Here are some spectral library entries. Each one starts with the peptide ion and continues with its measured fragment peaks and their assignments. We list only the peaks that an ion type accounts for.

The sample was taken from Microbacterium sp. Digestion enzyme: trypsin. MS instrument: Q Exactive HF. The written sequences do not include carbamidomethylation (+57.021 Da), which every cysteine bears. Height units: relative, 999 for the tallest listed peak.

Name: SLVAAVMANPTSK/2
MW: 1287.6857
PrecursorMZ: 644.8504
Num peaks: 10
173.128 827 a2
201.124 999 b2
300.190 206 b3
371.228 135 b4
432.244 613 y4
617.323 148 y6
748.365 501 y7
847.432 145 y8
918.470 233 y9
989.505 463 y10
How sure: 99%

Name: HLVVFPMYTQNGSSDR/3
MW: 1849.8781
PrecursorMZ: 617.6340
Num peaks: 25
136.076 999 Y immonium
171.149 221 int VV-CO
175.119 381 y1
199.145 65 int VV
201.105 122 int PM-CO
223.155 227 a2
229.101 69 int PM
230.113 68 int TQ
251.150 419 b2
332.208 120 b3-H2O
350.218 240 b3
377.178 53 y3
449.288 349 b4
464.211 42 y4
521.232 358 y5
568.363 59 a5
596.355 871 b5
635.275 486 y6
745.317 48 y7-H2O
746.307 227 y7-NH3
763.333 264 y7
824.448 372 b7
864.382 421 y8
1027.435 234 y9
1237.537 64 y11-H2O
How sure: 99%

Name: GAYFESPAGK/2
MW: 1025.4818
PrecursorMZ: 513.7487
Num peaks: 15
101.071 108 a2
120.081 115 F immonium
129.066 38 b2
136.076 999 Y immonium
186.124 23 y2-H2O
204.134 69 y2
226.119 28 int PAG
283.143 179 int YF-CO
292.128 73 b3
311.140 35 int YF
372.225 244 y4
459.256 210 y5
570.286 43 y6-H2O
588.299 231 y6
735.366 270 y7
How sure: 99%